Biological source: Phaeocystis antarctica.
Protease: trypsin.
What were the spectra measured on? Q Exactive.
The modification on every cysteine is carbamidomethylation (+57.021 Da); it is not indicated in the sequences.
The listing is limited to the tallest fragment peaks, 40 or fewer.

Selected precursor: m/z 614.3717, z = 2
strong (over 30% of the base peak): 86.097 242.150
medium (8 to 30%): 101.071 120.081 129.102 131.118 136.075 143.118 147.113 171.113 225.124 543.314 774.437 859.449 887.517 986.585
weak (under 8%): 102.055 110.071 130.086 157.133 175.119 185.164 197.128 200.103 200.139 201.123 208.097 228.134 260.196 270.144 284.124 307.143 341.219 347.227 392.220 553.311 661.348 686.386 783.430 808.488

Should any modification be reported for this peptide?
Nope.

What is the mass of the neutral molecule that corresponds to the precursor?
First m/z − 1.00728, then × 2: 1226.729 Da.

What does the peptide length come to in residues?
11 amino acid residues.

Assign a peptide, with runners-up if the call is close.
  IQVILNEASLK - 0.99

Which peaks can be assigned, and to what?
- 86.097: imm. L/I
- 101.071: imm. Q
- 102.055: imm. E
- 129.102: y(1)-H2O
- 130.086: y(1)-NH3
- 147.113: y(1)
- 200.139: internal QV-CO
- 201.123: internal SL
- 225.124: b(2)-NH3
- 228.134: internal QV
- 242.150: b(2)
- 260.196: y(2)
- 341.219: b(3)
- 347.227: y(3)
- 661.348: y(6)
- 774.437: y(7)
- 887.517: y(8)
- 986.585: y(9)

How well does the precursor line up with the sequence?
Expected m/z 614.3690; deviation +4.4 ppm.

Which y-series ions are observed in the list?
y1, y2, y3, y6, y7, y8 and y9.